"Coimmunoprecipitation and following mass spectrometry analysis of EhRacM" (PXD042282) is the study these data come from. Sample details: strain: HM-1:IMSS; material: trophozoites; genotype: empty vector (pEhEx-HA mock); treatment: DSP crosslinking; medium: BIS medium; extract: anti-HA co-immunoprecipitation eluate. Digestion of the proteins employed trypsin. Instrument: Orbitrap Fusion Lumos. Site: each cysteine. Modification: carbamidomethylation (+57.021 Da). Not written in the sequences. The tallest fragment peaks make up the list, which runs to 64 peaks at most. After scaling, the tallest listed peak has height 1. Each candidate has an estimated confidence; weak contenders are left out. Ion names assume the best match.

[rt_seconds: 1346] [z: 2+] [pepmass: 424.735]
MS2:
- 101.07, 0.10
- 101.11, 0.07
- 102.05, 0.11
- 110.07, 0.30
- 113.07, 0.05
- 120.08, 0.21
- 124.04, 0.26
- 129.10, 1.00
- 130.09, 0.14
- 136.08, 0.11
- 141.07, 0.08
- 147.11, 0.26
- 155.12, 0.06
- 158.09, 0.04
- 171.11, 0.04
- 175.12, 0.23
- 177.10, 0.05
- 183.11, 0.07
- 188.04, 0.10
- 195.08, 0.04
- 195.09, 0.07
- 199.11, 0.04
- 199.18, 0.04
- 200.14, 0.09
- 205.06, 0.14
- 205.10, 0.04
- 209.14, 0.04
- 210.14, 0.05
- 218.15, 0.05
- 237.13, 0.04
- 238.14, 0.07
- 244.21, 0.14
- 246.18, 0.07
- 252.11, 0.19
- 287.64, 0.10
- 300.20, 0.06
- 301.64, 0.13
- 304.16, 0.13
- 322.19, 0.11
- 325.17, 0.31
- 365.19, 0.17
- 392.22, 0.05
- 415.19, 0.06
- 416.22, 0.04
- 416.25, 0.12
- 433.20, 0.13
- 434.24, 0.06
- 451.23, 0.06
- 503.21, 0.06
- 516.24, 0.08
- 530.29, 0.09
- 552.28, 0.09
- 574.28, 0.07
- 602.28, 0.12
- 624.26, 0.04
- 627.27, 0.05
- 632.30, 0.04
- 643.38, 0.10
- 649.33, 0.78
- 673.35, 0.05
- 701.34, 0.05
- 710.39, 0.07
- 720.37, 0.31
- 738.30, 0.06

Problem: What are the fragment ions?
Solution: 649.33 [y5]; 720.37 [y6]; 325.17 [y5(2+)]; 175.12 [y1]; 120.08 [imm F]; 102.05 [imm E]; 322.19 [y2]; 200.14 [b2]; 552.28 [y4]; 183.11 [b2-NH3]; 101.11 [a1]; 451.23 [y3]; 416.22 [p-NH3(2+)]; 632.30 [y5-NH3]; 158.09 [y1-NH3]

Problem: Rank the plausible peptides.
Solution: KAPTEFR
How sure: 0.99

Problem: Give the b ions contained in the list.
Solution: b2.